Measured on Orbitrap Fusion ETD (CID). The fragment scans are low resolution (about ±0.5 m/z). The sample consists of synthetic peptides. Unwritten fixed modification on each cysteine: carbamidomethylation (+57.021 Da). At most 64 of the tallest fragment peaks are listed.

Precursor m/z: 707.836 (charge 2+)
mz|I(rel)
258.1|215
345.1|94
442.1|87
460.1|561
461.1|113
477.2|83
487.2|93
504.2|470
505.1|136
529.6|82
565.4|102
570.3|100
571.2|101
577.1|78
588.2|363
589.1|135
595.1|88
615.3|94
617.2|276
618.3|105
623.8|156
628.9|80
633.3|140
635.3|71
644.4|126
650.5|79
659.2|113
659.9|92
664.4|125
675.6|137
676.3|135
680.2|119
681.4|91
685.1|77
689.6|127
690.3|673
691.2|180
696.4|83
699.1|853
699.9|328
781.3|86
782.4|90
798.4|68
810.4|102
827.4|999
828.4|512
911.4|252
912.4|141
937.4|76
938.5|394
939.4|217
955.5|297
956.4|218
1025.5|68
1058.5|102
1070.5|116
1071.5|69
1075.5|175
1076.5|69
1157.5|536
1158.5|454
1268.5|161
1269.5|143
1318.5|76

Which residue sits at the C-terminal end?
Lysine (K)

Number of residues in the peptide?
The peptide is 12 residues long.

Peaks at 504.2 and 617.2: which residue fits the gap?
The peaks are 113.0 apart, matching leucine or isoleucine (L/I) with residue mass 113.1.

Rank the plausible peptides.
PCSDQPLLNQDK (99%)

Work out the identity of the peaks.
ion	m/z
b_2	258.1
b_3	345.1
b_4-H2O	442.1
b_4	460.1
b_4 13C	461.1
y_4-NH3	487.2
y_4	504.2
y_4 13C	505.1
b_5-H2O or y_10-H2O²⁺	570.3
b_5	588.2
b_5 13C	589.1
y_5	617.2
y_5 13C	618.3
y_11²⁺	659.2
b_6	685.1
parent-H2O²⁺	699.1
b_7-NH3	781.3
b_7	798.4
y_7-NH3	810.4
y_7	827.4
y_7 13C	828.4
b_8	911.4
b_8 13C	912.4
y_8-H2O	937.4
y_8-NH3	938.5
y_8-NH3 13C	939.4
y_8	955.5
y_8 13C	956.4
b_9	1025.5
y_9	1070.5
y_9 13C	1071.5
y_10	1157.5
y_10 13C	1158.5
b_11	1268.5
b_11 13C	1269.5